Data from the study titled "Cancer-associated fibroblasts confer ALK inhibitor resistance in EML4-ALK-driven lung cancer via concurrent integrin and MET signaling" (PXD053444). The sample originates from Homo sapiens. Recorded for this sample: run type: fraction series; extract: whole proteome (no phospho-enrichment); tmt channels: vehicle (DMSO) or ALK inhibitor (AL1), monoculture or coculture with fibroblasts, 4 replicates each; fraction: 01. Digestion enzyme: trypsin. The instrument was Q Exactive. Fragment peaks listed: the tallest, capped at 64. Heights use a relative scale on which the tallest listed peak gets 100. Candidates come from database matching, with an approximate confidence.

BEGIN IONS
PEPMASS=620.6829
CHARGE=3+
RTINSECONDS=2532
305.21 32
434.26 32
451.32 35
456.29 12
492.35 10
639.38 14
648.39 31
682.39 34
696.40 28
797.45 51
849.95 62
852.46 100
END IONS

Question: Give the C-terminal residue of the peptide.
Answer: It is lysine (K).

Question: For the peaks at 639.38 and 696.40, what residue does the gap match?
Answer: The gap is 57.02, which matches glycine (G), residue mass 57.02.

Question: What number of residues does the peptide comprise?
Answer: Residue count: 11.

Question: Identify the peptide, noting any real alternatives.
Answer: {"[+304.2071]-ETIC[+57.0215]RVTGGMK[+304.2071]": 0.99}

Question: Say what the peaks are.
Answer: 305.21 is whole tag, 434.26 is b1, 451.32 is y1, 639.38 is y3, 648.39 is b3, 696.40 is y4, 797.45 is y5

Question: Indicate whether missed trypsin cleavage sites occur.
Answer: It contains 1, located after R5.

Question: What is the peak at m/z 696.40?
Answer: m/z 696.40, ion y4, the last 4 residues (GGMK), charge 1+.